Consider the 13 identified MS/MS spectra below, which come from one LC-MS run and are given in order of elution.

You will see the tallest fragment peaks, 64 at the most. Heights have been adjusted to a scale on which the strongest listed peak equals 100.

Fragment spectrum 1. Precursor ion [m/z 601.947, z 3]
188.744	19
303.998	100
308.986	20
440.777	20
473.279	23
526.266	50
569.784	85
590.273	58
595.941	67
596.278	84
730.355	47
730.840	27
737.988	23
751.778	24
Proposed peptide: QSEGTYSPSHQEVAGAR
Assignment confidence: 90%
Intensity explained: 55%; From protein: Crb2 (crb2a, Q1A5L2); Location: 1434-1450; Organism: Danio rerio
Peak annotations:
  473.279 y5
  526.266 y10(2+)
  569.784 y11(2+)
  730.355 y14(2+)
  595.941 prec-18(3+)
  596.278 prec-17(3+)

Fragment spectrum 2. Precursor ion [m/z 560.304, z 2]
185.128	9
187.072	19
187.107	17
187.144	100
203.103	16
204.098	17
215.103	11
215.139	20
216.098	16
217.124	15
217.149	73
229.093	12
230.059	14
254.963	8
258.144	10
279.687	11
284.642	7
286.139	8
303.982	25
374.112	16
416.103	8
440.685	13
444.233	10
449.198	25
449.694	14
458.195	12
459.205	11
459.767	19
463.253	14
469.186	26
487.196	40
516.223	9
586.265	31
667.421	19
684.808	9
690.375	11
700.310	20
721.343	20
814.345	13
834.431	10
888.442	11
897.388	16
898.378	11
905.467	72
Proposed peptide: TLNTNITSQK
Assignment confidence: 90%
Intensity explained: 29%; From protein: Leucine zipper transcription factor-like protein 1 (lztfl1, Q7ZV21); Location: 224-233; Organism: Danio rerio
Peak annotations:
  463.253 y4
  690.375 y6
  905.467 y8
  215.139 b2
  258.144 y2-17
  888.442 y8-17
  444.233 y8-18(2+)
  187.144 a2

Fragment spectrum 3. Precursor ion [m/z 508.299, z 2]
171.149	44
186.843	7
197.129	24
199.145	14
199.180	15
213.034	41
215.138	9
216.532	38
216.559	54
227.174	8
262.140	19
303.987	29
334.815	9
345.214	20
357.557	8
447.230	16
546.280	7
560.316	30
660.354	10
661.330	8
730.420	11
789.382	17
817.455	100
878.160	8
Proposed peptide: VVSGILSQGR
Assignment confidence: 90%
Intensity explained: 39%; From protein: Retinoschisin 1b isoform X1 (rs1b, A0AC58IJJ7); Location: 158-167; Organism: Danio rerio
Peak annotations:
  447.230 y4
  560.316 y5
  730.420 y7
  817.455 y8
  199.145 b2
  171.149 a2

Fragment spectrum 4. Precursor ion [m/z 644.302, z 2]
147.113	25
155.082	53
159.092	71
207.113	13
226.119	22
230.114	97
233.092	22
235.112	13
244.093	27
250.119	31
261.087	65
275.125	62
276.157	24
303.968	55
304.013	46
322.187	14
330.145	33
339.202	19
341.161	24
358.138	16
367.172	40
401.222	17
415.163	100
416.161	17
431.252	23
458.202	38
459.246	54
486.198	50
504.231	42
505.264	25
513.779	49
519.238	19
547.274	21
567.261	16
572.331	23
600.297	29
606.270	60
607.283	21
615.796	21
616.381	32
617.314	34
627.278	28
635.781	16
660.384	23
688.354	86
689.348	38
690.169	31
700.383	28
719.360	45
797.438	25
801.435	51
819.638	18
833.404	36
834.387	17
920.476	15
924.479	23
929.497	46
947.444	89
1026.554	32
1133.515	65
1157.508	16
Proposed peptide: GPWNNLSNEEK
Assignment confidence: 99%
Intensity explained: 27%; From protein: Cytochrome c oxidase subunit 4 (cox4i2, Q6PBL1); Location: 77-87; Organism: Danio rerio
Peak annotations:
  147.113 y1
  276.157 y2
  519.238 y4
  606.270 y5
  719.360 y6
  833.404 y7
  947.444 y8
  1133.515 y9
  567.261 y9(2+)
  615.796 y10(2+)
  155.082 b2
  341.161 b3
  607.283 y10-17(2+)
  635.781 prec-17(2+)
  159.092 Imm-W

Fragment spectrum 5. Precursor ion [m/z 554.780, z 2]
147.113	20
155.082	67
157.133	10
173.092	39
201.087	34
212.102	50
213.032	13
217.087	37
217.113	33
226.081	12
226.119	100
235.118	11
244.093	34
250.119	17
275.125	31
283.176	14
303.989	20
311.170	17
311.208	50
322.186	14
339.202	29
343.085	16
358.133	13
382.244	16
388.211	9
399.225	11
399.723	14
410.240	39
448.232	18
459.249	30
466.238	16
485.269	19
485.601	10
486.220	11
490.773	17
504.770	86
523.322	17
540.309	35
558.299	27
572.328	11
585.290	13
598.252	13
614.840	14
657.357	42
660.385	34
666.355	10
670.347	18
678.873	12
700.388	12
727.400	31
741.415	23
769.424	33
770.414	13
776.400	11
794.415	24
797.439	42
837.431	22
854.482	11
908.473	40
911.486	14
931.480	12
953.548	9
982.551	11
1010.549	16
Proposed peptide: AEAGDEYLIK
Assignment confidence: 90%
Intensity explained: 10%; From protein: Tubulin-specific chaperone A (tbca, Q7ZV25); Location: 42-51; Organism: Danio rerio
Peak annotations:
  147.113 y1
  837.431 y7
  908.473 y8
  201.087 b2
  173.092 a2

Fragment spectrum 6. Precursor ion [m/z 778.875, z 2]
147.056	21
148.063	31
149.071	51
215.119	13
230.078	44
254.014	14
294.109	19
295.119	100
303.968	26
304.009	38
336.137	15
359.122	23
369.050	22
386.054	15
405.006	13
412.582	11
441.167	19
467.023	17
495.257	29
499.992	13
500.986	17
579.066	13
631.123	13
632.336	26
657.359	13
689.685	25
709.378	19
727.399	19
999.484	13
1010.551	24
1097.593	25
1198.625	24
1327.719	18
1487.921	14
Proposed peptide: NDETSSTLTIYNAK
Assignment confidence: 90%
Intensity explained: 24%; From protein: Neural cell adhesion molecule 1b isoform X1 (ncam1b, A0A8M3B0V3); Location: 72-85; Organism: Danio rerio
Peak annotations:
  495.257 y4
  709.378 y6
  1010.551 y9
  1097.593 y10
  1198.625 y11
  230.078 b2
  359.122 b3

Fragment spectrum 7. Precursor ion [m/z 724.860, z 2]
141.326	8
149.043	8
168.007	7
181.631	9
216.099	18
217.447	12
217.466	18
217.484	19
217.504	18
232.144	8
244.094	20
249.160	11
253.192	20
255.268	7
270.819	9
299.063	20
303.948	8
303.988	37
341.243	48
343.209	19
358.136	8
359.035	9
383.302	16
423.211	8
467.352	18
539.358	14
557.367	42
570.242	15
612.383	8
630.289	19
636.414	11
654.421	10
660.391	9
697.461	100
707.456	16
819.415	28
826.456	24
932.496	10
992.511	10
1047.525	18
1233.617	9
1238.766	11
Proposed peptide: SQSVDIGSQGFPAR
Assignment confidence: 90%
Intensity explained: 14%; From protein: Oxidation resistance protein 1 (oxr1a, A0A8M9PD70); Location: 14-27; Organism: Danio rerio
Peak annotations:
  343.209 y3
  819.415 y8
  932.496 y9
  1047.525 y10
  1233.617 y12
  216.099 b2

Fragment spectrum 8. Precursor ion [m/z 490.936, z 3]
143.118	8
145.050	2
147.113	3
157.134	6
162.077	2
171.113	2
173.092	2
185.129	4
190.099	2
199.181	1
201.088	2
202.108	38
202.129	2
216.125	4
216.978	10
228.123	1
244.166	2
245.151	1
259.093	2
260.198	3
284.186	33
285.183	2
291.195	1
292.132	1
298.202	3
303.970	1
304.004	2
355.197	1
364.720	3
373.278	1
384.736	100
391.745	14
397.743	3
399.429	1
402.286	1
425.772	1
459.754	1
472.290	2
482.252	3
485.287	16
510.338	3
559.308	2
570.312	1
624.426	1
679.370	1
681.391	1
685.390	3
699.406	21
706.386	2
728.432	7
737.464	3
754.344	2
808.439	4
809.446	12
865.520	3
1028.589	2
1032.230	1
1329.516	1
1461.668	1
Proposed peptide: LAEEYQNIHIIK
Assignment confidence: 90%
Intensity explained: 8%; From protein: Si:dkey-12e7.4 (si:dkey-12e7.4, Q1LWF3); Location: 54-65; Organism: Danio rerio
Peak annotations:
  147.113 y1
  260.198 y2
  373.278 y3
  510.338 y4
  737.464 y6
  865.520 y7
  1028.589 y8
  679.370 y11(2+)
  185.129 b2
  570.312 y9-18(2+)
  157.134 a2

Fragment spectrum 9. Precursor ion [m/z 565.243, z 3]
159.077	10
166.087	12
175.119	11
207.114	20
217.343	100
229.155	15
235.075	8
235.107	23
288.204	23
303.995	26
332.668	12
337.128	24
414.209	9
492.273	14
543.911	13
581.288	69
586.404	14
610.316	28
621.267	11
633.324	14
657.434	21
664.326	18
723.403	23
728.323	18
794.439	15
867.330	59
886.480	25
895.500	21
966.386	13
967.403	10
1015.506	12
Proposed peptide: YGREDMDVM[+15.9949]GMAFR
Assignment confidence: 90%
Intensity explained: 29%; From protein: S-arrestin (sagb, Q4V8R0); Location: 62-75; Organism: Danio rerio
Peak annotations:
  175.119 y1
  581.288 y5
  728.323 y6
  621.267 b5
  867.330 b7
  664.326 y6-64
  543.911 prec-64(3+)

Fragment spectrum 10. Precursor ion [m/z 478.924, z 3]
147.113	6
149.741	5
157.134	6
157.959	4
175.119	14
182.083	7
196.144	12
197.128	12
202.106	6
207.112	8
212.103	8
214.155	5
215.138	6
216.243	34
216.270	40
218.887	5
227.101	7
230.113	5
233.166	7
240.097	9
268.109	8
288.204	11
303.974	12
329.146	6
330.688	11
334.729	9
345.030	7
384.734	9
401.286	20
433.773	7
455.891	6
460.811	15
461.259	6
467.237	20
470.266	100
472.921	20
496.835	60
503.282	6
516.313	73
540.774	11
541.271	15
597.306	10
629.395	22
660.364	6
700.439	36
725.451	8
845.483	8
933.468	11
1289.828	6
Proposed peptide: QLLFSADERIDK
Assignment confidence: 90%
Intensity explained: 16%; From protein: Fructose-bisphosphate aldolase C-B (aldocb, Q8JH70); Location: 61-72; Organism: Danio rerio
Peak annotations:
  147.113 y1
  330.688 y5(2+)
  933.468 y8
  467.237 y8(2+)
  540.774 y9(2+)
  597.306 y10(2+)
  660.364 b6
  214.155 a2
  472.921 prec-18(3+)
  541.271 y9(2+)+i

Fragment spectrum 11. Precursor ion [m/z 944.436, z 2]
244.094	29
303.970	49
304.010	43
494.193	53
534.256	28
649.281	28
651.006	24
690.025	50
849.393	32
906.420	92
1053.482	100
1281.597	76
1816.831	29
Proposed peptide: YSNEIDLFGSIDQDGSK
Assignment confidence: 90%
Intensity explained: 69%; From protein: Prostaglandin E synthase 3 (ptges3b, Q6IQI3); Location: 49-65; Organism: Danio rerio
Peak annotations:
  534.256 y5
  649.281 y6
  849.393 y8
  906.420 y9
  1053.482 y10
  1281.597 y12
  494.193 b4
  244.094 int(NE)

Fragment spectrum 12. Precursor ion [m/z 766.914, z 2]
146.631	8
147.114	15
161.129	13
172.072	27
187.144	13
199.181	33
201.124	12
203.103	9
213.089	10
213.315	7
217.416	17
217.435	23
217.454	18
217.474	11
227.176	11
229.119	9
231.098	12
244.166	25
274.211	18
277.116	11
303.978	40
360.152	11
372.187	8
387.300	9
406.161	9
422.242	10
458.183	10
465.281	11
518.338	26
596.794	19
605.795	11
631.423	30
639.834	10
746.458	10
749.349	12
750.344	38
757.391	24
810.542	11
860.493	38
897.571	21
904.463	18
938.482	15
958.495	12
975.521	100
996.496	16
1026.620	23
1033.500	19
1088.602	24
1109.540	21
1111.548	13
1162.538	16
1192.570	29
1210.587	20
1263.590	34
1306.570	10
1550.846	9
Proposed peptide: ETFEESGVLLALPK
Assignment confidence: 90%
Intensity explained: 13%; From protein: Acyl-coenzyme A diphosphatase NUDT19 isoform X1 (nudt19, A0AC58G0J5); Location: 134-147; Organism: Danio rerio
Peak annotations:
  147.114 y1
  244.166 y2
  810.542 y8
  897.571 y9
  1026.620 y10
  231.098 b2
  213.089 b2-18
  360.152 b3-18
  203.103 a2

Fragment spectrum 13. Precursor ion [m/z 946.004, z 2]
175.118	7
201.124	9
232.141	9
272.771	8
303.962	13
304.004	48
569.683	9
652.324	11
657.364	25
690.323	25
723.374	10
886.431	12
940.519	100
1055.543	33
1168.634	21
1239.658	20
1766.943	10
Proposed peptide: VFEYLALDPSVPLTGGGR
Assignment confidence: 90%
Intensity explained: 64%; From protein: Mitochondrial potassium channel ATP-binding subunit (abcb8, Q56A55); Location: 443-460; Organism: Danio rerio
Peak annotations:
  175.118 y1
  232.141 y2
  657.364 y7
  940.519 y10
  1055.543 y11
  1168.634 y12
  1239.658 y13
  652.324 b5
  723.374 b6

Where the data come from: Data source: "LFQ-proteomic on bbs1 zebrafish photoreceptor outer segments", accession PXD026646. Species: Danio rerio. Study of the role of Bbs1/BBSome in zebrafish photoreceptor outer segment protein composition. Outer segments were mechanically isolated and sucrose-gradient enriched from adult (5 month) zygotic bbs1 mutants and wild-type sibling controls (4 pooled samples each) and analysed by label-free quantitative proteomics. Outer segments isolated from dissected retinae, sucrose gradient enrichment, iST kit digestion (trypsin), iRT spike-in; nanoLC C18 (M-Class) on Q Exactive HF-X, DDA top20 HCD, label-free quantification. The sample: material: photoreceptor outer segments (retina); genotype: wild type sibling; time: adult, 5 months; extract: sucrose gradient enriched outer segments. The protein sample was treated with trypsin for digestion. The experiment used HCD for fragmentation.